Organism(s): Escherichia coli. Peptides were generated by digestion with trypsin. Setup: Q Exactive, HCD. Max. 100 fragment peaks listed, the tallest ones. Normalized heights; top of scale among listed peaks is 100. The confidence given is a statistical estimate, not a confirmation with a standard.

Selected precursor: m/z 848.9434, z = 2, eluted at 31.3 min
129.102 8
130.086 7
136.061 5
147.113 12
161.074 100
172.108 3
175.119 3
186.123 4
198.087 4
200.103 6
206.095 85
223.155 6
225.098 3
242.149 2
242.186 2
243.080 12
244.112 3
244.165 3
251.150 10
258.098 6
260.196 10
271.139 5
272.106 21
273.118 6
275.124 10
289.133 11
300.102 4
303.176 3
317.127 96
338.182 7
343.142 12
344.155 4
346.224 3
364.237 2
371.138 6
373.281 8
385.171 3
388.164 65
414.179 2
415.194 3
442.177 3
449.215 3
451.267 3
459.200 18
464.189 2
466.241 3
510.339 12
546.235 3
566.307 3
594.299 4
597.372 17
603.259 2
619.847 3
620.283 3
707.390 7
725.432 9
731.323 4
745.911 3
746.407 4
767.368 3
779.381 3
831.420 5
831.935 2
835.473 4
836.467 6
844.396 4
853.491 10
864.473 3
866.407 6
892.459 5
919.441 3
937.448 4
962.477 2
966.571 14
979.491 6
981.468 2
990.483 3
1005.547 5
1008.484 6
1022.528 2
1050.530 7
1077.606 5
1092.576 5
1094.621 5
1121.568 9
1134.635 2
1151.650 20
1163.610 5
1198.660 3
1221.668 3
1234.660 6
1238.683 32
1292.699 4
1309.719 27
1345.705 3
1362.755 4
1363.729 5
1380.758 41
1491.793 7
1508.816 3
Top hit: (+57.02)-MQAASGQLQQSHLLK
Assignment confidence: 85%
PTMs: carbamidomethylation on the N-terminus
Precursor error: -0.2 ppm
Backbone bonds with an ion: 14 of 14
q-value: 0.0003
Source protein: Large ribosomal subunit protein uL29 (rpmC, P0A7M8)
Location: 30-44
Measured neutral mass: 1695.872 Da
Labelled peaks: 147.113 is y1, 260.196 is y2, 373.281 is y3, 510.339 is y4, 597.372 is y5, 725.432 is y6, 853.491 is y7, 966.571 is y8, 1094.621 is y9, 1151.650 is y10, 1238.683 is y11, 619.847 is y11²⁺, 1309.719 is y12, 1380.758 is y13, 1508.816 is y14, 317.127 is b2, 388.164 is b3, 459.200 is b4, 546.235 is b5, 603.259 is b6, 844.396 is b8, 129.102 is y1-H2O, 130.086 is y1-NH3, 242.186 is y2-H2O, 835.473 is y7-H2O, 836.467 is y7-NH3, 1077.606 is y9-NH3, 1134.635 is y10-NH3, 1221.668 is y11-NH3, 1292.699 is y12-NH3, 1362.755 is y13-H2O, 1363.729 is y13-NH3, 1491.793 is y14-NH3, 745.911 is y14-H2O²⁺, 300.102 is b2-NH3, 371.138 is b3-NH3, 442.177 is b4-NH3, 161.074 is a1, 289.133 is a2, 172.108 is internal QA-CO, 200.103 is internal QA, 223.155 is internal HL-CO, 225.098 is internal SH, 242.149 is internal QL, 251.150 is internal HL, 271.139 is internal QAA, 273.118 is internal SGQ, 338.182 is internal SHL, 344.155 is internal QQS, 364.237 is internal HLL, 451.267 is internal SHLL, 466.241 is internal QSHL, 746.407 is y14-H2O²⁺ iso1